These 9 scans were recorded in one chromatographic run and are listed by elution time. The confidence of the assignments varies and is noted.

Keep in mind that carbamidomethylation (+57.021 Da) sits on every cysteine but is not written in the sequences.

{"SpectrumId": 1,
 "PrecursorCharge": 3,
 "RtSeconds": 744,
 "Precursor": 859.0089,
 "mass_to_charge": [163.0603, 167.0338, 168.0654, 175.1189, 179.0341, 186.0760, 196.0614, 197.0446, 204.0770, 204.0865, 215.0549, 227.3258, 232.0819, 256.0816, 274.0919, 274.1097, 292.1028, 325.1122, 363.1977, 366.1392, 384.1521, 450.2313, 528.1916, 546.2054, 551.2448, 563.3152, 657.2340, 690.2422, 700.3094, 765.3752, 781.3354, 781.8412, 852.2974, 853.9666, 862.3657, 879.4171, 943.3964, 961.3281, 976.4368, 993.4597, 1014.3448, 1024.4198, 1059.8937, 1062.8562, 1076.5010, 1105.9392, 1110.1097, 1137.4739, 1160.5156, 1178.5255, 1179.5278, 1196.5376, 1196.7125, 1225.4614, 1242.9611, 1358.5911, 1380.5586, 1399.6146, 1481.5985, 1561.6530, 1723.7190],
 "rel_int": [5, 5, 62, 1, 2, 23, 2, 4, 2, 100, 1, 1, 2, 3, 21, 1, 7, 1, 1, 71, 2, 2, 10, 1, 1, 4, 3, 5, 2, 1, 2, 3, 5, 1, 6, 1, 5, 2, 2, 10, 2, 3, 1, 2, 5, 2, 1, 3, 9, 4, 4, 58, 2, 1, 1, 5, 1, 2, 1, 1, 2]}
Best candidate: NNSDISSTR with an N-glycan of about 1582 Da, composition not settled [0.90]
Peaks accounted for:
ion	m/z
ox HexNAc-2H2O	168.0654
y_1	175.1189
ox HexNAc-H2O	186.0760
ox HexNAc	204.0865
y_3	363.1977
ox HexHexNAc	366.1392
y_4	450.2313
ox Hex2HexNAc	528.1916
y_5	563.3152
Y2 2+	700.3094
y_7	765.3752
Y3 2+	781.3354
Y3 2+ 13C	781.8412
Y4 2+	862.3657
y_8	879.4171
Y5 2+	943.3964
Y0	993.4597
Y1	1196.5376
Y2	1399.6146
Y4	1723.7190

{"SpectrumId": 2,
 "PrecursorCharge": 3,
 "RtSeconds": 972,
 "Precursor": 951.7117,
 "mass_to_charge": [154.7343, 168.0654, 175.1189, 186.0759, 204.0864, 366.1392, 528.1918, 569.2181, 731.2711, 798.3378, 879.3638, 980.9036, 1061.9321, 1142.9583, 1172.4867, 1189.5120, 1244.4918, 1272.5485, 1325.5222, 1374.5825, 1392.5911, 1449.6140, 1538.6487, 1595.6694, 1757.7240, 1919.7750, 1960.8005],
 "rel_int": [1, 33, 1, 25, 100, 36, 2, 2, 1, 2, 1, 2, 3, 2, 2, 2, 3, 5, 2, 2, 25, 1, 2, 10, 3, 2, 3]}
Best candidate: no reliable match

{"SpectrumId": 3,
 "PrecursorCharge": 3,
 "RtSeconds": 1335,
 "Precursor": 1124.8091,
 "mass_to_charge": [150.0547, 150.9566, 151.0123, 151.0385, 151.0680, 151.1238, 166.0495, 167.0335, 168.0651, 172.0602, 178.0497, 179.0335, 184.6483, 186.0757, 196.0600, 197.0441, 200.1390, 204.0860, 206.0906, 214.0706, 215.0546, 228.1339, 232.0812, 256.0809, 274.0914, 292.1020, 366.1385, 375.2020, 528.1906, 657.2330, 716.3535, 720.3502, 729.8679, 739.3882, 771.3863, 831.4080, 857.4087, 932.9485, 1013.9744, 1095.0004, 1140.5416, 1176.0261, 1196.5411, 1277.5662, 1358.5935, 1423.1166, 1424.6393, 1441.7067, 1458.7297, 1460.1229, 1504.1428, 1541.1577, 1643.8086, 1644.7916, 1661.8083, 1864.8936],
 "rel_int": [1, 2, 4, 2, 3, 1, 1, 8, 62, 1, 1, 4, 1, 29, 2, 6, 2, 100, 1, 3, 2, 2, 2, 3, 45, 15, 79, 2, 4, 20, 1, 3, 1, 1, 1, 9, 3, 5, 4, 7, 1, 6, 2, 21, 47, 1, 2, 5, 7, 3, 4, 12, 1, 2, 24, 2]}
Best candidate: NLFLNHSENATAK and an N-glycan of composition HexNAc4Hex5NeuAc1 (+1913.677 Da), position not fixed by the fragments [0.90]
Peaks accounted for:
ion	m/z
ox HexNAc-2H2O	168.0651
ox HexNAc-H2O	186.0757
a_2	200.1390
ox HexNAc	204.0860
b_2	228.1339
ox NeuAc-H2O	274.0914
ox NeuAc	292.1020
ox HexHexNAc	366.1385
b_3	375.2020
ox Hex2HexNAc	528.1906
ox HexHexNAcNeuAc	657.2330
y_7	720.3502
Y0 2+	729.8679
b_6	739.3882
Y1 2+	831.4080
y_8	857.4087
Y2 2+	932.9485
Y3 2+	1013.9744
Y4 2+	1095.0004
b_10	1140.5416
Y5 2+	1176.0261
Y0	1458.7297
Y1	1661.8083
Y2	1864.8936

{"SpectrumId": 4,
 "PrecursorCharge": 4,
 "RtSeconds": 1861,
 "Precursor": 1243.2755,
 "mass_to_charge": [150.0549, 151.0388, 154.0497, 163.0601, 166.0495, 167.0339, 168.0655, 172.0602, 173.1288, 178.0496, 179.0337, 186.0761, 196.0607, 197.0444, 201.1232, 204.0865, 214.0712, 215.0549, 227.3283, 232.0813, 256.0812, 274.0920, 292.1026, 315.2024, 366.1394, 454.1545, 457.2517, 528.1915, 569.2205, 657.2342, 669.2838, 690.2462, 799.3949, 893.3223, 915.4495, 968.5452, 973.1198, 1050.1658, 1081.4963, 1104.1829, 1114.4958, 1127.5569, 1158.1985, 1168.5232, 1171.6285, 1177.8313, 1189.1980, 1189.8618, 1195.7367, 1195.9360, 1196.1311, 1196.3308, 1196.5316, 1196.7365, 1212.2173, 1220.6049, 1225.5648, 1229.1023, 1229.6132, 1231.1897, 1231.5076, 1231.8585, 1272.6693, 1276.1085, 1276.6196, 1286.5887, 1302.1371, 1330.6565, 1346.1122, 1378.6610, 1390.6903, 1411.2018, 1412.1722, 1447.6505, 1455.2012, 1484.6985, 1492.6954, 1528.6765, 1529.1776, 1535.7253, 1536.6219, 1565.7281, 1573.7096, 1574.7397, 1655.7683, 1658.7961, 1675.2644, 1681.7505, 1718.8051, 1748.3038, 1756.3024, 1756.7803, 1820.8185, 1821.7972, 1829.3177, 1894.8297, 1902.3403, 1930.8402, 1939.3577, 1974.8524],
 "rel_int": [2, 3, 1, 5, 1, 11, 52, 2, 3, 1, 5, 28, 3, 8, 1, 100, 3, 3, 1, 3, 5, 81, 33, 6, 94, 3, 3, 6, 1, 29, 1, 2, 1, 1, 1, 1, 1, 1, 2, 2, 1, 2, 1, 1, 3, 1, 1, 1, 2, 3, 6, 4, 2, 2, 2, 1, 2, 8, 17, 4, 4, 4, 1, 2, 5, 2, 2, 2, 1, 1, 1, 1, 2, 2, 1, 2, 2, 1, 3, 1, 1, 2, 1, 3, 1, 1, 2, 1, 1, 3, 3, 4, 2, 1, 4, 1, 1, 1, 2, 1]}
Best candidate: none found

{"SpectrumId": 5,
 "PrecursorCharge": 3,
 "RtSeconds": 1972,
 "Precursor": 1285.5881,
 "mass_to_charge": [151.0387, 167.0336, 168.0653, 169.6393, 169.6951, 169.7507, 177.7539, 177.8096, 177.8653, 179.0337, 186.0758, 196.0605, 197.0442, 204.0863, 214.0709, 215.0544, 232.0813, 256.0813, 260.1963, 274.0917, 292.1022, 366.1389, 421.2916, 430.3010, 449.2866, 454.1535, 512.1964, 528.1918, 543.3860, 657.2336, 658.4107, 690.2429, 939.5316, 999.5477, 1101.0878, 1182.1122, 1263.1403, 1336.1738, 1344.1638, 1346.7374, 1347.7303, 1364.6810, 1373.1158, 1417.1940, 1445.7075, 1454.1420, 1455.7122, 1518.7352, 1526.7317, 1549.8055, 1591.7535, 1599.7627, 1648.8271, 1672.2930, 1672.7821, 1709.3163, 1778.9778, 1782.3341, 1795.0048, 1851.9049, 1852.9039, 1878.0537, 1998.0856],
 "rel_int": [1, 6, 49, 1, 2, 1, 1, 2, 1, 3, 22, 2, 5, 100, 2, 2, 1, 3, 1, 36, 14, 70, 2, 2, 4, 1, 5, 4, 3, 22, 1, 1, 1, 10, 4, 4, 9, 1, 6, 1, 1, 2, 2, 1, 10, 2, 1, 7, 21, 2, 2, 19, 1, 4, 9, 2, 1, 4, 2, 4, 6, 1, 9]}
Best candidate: VVLHPN[+2059.7349]YSQVDIGLIK [0.90]
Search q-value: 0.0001
Peaks accounted for:
ion	m/z
ox HexNAc-2H2O	168.0653
ox HexNAc-H2O	186.0758
ox HexNAc	204.0863
y_2	260.1963
ox NeuAc-H2O	274.0917
ox NeuAc	292.1022
ox HexHexNAc	366.1389
a_4	421.2916
y_4	430.3010
b_4	449.2866
ox HexHexNAcFuc	512.1964
ox Hex2HexNAc	528.1918
y_5	543.3860
ox HexHexNAcNeuAc	657.2336
y_6	658.4107
Y1 2+	999.5477
Y2 2+	1101.0878
Y3 2+	1182.1122
Y4 2+	1263.1403
Y5 2+	1344.1638
y_12	1346.7374
y_12 13C	1347.7303
Y0	1795.0048
Y1	1998.0856

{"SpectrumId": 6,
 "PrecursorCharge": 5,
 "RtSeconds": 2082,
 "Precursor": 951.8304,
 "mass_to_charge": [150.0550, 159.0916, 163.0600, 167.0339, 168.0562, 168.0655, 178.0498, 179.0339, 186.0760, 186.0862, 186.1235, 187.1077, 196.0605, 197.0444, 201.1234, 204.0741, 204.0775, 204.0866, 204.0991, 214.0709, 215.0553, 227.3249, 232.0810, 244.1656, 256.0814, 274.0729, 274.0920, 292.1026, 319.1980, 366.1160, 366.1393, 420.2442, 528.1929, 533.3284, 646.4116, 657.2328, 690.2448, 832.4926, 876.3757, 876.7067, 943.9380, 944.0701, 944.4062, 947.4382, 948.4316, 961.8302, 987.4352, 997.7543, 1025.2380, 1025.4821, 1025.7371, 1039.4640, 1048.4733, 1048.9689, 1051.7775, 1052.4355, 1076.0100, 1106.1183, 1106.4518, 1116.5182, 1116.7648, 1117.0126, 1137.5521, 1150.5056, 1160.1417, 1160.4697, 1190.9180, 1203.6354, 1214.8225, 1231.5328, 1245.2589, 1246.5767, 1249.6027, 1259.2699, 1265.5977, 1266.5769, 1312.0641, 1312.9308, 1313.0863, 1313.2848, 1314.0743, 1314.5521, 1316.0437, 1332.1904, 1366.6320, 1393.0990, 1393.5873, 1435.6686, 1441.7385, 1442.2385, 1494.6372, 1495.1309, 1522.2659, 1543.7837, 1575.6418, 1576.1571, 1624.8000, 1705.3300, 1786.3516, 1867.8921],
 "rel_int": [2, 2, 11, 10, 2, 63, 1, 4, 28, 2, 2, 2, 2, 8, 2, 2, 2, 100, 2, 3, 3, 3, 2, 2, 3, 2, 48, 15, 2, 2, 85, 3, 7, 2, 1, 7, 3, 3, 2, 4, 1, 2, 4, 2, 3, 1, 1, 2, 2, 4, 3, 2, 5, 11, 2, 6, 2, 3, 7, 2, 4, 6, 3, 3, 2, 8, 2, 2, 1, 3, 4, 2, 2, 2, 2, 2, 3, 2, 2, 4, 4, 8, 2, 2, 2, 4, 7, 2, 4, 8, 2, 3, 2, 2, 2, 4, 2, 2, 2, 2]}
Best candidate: MVSHHN[+2075.7299]LTTGATLINEQWLLTTAK [0.90]
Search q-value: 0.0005
Peaks accounted for:
ion	m/z
Imm-W	159.0916
ox HexNAc-2H2O	168.0655
ox HexNAc-H2O	186.0760
int(VS)	187.1077
y_2-NH3	201.1234
ox HexNAc	204.0866
ox NeuAc-H2O	274.0920
ox NeuAc	292.1026
y_3	319.1980
ox HexHexNAc	366.1393
y_4	420.2442
ox Hex2HexNAc	528.1929
y_5	533.3284
y_6	646.4116
ox HexHexNAcNeuAc	657.2328
y_7	832.4926
y_10	1203.6354
Y1 2+	1441.7385
Y1 2+ 13C	1442.2385
Y4 2+	1705.3300
Y5 2+	1786.3516

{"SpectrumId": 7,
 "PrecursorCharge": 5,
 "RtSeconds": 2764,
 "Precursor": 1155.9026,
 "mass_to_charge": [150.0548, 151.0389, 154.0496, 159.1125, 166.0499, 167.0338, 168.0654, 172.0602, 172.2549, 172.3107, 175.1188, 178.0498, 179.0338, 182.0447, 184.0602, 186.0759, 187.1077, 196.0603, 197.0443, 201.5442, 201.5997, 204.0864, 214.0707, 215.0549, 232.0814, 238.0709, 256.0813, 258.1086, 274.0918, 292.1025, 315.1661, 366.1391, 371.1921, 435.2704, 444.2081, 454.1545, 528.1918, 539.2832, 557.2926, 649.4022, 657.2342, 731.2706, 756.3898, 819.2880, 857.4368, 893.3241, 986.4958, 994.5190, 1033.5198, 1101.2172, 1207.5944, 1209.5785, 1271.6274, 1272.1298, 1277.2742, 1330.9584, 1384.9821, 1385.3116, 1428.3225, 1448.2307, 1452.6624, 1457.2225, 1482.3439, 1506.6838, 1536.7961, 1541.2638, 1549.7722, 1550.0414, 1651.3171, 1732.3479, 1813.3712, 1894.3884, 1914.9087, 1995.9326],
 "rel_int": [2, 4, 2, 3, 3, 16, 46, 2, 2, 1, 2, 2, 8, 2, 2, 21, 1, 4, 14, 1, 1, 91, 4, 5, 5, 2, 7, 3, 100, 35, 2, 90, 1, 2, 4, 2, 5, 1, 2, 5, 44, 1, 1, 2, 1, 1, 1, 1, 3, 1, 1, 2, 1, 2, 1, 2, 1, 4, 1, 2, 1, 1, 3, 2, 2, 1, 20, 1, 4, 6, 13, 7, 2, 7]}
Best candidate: SVQEIQATFFYFTPNKTEDTIFLR with an N-glycan of about 2880 Da, composition not settled [0.90]
Peaks accounted for:
ion	m/z
a_2	159.1125
ox HexNAc-2H2O	168.0654
y_1	175.1188
ox HexNAc-H2O	186.0759
b_2	187.1077
ox HexNAc	204.0864
int(QE)	258.1086
b_3	315.1661
ox HexHexNAc	366.1391
int(QEI)	371.1921
y_3	435.2704
b_4	444.2081
ox Hex2HexNAc	528.1918
b_5-H2O	539.2832
b_5	557.2926
y_5	649.4022
b_7	756.3898
b_8	857.4368
b_9-H2O	986.4958
y_8	994.5190
Y1 3+	1033.5198
Y2 3+	1101.2172
Y0 2+	1448.2307
Y1 2+	1549.7722
Y2 2+	1651.3171
Y3 2+	1732.3479
Y4 2+	1813.3712
Y5 2+	1894.3884

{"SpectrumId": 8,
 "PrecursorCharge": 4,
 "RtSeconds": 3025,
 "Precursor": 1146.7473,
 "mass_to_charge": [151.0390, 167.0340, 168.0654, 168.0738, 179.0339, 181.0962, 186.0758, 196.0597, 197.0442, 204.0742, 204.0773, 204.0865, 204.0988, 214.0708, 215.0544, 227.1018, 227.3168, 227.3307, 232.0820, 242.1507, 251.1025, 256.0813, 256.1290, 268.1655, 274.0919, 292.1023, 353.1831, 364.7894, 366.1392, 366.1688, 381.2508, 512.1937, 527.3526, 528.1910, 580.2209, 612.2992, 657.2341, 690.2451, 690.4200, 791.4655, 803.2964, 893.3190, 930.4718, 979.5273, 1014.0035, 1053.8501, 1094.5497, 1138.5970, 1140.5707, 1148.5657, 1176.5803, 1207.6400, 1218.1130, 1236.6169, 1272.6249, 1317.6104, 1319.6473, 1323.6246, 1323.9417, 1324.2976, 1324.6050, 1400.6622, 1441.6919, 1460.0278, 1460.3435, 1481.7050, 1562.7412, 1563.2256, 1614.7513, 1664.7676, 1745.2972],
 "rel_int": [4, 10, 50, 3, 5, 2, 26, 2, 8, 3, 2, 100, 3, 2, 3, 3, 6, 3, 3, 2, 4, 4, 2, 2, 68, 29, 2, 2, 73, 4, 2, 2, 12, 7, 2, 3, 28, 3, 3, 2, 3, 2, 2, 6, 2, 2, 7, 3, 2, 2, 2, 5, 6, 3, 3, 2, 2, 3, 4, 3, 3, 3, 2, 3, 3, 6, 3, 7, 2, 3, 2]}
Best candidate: AFITN[+2350.8304]FSMIIDGMTYPGIIK as its M+1 isotope [0.90]
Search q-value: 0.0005
Peaks accounted for:
ion	m/z
ox HexNAc-2H2O	168.0654
ox HexNAc-H2O	186.0758
ox HexNAc	204.0865
int(PGI)	268.1655
ox NeuAc-H2O	274.0919
ox NeuAc	292.1023
ox HexHexNAc	366.1392
int(PGII)	381.2508
ox HexHexNAcFuc	512.1937
y_5	527.3526
ox Hex2HexNAc	528.1910
ox HexHexNAcNeuAc	657.2341
y_6	690.4200
y_7	791.4655
y_9	979.5273
y_10	1094.5497
b_10	1138.5970
y_11	1207.6400
Y1 2+	1218.1130
Y2 2+	1319.6473
b_13	1441.6919
Y4 2+	1481.7050
Y5 2+	1562.7412

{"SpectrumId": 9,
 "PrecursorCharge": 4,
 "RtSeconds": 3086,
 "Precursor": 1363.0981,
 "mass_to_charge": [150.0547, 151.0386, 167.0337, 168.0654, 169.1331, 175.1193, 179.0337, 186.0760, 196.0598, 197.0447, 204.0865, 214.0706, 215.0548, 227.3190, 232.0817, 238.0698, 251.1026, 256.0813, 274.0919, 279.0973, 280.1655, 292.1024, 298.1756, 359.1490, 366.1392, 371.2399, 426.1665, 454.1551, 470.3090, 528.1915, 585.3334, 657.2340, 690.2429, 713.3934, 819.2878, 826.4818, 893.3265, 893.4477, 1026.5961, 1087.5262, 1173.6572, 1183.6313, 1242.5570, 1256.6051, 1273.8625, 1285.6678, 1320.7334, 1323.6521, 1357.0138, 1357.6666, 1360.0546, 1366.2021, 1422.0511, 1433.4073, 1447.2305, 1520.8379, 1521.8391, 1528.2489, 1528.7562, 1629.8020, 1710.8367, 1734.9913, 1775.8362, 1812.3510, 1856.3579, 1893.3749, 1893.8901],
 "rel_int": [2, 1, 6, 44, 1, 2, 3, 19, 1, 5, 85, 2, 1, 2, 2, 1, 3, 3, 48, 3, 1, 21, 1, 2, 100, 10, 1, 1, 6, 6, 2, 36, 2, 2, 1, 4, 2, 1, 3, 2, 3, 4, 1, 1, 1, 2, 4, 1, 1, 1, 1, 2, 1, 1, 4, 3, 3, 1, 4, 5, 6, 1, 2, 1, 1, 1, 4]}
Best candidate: VSNQTLSLFFTVLQDVPVR, glycosylated (about 3285 Da of glycan, composition uncertain), taking the precursor as the M+1 isotope peak [0.90]
Peaks accounted for:
ion	m/z
ox HexNAc-2H2O	168.0654
y_1	175.1193
ox HexNAc-H2O	186.0760
ox HexNAc	204.0865
ox NeuAc-H2O	274.0919
ox NeuAc	292.1024
ox HexHexNAc	366.1392
y_3	371.2399
y_4	470.3090
ox Hex2HexNAc	528.1915
y_5	585.3334
ox HexHexNAcNeuAc	657.2340
y_6	713.3934
y_7	826.4818
y_9	1026.5961
y_10	1173.6572
Y1 2+	1183.6313
y_11	1320.7334
Y3 2+	1366.2021
Y4 2+	1447.2305
y_13	1520.8379
y_13 13C	1521.8391
Y5 2+	1528.2489
Y5 2+ 13C	1528.7562
y_15	1734.9913

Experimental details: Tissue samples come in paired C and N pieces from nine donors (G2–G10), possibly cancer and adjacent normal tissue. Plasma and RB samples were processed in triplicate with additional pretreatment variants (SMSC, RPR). Recorded for this sample: material: plasma. Peptides were generated by digestion with trypsin. Peptide fragmentation: HCD.